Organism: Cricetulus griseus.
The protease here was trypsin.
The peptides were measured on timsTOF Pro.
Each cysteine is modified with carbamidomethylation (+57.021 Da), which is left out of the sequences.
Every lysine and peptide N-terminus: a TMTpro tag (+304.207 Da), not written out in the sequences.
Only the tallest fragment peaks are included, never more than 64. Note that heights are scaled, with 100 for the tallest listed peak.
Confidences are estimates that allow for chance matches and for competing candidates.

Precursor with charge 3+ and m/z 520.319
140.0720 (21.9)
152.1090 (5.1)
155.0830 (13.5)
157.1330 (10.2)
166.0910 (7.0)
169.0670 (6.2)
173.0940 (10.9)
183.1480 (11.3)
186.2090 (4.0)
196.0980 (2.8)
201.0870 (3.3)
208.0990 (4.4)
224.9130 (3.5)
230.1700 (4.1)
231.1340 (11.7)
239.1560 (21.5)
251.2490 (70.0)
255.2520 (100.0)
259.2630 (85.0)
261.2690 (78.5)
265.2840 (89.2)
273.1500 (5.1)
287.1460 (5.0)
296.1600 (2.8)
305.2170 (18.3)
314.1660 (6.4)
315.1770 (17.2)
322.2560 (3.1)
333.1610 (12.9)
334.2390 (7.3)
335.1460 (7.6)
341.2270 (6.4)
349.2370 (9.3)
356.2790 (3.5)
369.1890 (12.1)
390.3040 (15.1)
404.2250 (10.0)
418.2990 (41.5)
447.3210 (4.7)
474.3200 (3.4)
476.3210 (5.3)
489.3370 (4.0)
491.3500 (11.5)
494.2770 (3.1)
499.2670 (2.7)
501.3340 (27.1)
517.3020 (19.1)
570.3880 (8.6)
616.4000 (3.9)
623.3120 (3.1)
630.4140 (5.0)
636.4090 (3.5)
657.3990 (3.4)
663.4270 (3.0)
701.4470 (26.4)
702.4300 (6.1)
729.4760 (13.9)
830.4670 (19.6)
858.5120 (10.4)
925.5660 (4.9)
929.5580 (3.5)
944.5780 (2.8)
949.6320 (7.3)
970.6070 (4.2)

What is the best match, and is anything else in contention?
LTPLEALLQTR - 99%

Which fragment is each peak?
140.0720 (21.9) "?"
152.1090 (5.1) "?"
155.0830 (13.5) "?"
157.1330 (10.2) "?"
166.0910 (7.0) "?"
169.0670 (6.2) "?"
173.0940 (10.9) "?"
183.1480 (11.3) "?"
186.2090 (4.0) "?"
196.0980 (2.8) "?"
201.0870 (3.3) "?"
208.0990 (4.4) "?"
224.9130 (3.5) "?"
230.1700 (4.1) "?"
231.1340 (11.7) "?"
239.1560 (21.5) "?"
251.2490 (70.0) "?"
255.2520 (100.0) "?"
259.2630 (85.0) "?"
261.2690 (78.5) "?"
265.2840 (89.2) "?"
273.1500 (5.1) "?"
287.1460 (5.0) "?"
296.1600 (2.8) "?"
305.2170 (18.3) "?"
314.1660 (6.4) "?"
315.1770 (17.2) "?"
322.2560 (3.1) "?"
333.1610 (12.9) "?"
334.2390 (7.3) "?"
335.1460 (7.6) "?"
341.2270 (6.4) "?"
349.2370 (9.3) "?"
356.2790 (3.5) "?"
369.1890 (12.1) "?"
390.3040 (15.1) "a1"
404.2250 (10.0) "y3"
418.2990 (41.5) "b1"
447.3210 (4.7) "?"
474.3200 (3.4) "?"
476.3210 (5.3) "?"
489.3370 (4.0) "?"
491.3500 (11.5) "a2"
494.2770 (3.1) "?"
499.2670 (2.7) "?"
501.3340 (27.1) "b2-H2O"
517.3020 (19.1) "y4"
570.3880 (8.6) "?"
616.4000 (3.9) "b3"
623.3120 (3.1) "?"
630.4140 (5.0) "?"
636.4090 (3.5) "?"
657.3990 (3.4) "?"
663.4270 (3.0) "?"
701.4470 (26.4) "?"
702.4300 (6.1) "?"
729.4760 (13.9) "b4"
830.4670 (19.6) "y7"
858.5120 (10.4) "b5"
925.5660 (4.9) "?"
929.5580 (3.5) "b6"
944.5780 (2.8) "?"
949.6320 (7.3) "?"
970.6070 (4.2) "?"

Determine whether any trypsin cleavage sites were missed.
None were missed.

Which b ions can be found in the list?
b1, b3, b4, b5 and b6.